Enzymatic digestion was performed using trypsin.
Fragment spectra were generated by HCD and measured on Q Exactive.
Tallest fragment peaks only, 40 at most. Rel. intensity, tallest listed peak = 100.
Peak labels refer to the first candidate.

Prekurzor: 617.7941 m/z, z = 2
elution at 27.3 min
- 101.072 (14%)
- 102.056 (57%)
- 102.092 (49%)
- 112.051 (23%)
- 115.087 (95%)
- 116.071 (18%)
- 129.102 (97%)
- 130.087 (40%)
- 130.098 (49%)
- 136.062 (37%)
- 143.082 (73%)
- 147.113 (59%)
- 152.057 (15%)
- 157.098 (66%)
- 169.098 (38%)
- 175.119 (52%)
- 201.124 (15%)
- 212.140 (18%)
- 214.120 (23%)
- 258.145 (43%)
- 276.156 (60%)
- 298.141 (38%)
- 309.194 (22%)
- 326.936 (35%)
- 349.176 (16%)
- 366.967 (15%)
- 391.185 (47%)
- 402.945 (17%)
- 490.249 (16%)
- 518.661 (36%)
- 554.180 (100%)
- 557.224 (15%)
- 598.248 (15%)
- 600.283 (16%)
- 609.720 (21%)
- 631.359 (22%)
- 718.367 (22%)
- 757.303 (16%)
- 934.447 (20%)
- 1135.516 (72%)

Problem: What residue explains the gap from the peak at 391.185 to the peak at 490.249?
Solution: The difference is 99.064, which corresponds to valine (V), residue mass 99.068.

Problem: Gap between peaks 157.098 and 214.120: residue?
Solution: Taking the difference yields 57.022, in agreement with glycine (G), residue mass 57.021.

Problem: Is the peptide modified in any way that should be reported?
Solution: Yes. The peptide carries the following: deamidation on N10.

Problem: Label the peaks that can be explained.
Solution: 147.113 is y1 +K, 276.156 is y2 +E, 391.185 is y3 +N[Deamidated], 490.249 is y4 +V, 718.367 is y6 +VE, 934.447 is y8 +SE, 1135.516 is y11 +GGS, 157.098 is b2 +VG, 214.120 is b3 +G, 130.087 is y1-NH3, 258.145 is y2-H2O, 129.102 is a2, 102.056 is Imm-E

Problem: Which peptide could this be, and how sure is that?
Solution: VGGSSEVEVN[Deamidated]EK
Chance of being right: 0.99

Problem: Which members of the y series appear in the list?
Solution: y1, y2, y3, y4, y6, y8 and y11.

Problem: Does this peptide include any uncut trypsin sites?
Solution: It has none.

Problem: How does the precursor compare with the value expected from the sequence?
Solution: With a calculated m/z of 617.7935, the error comes to +0.9 ppm.

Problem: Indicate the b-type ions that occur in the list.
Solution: b2 and b3.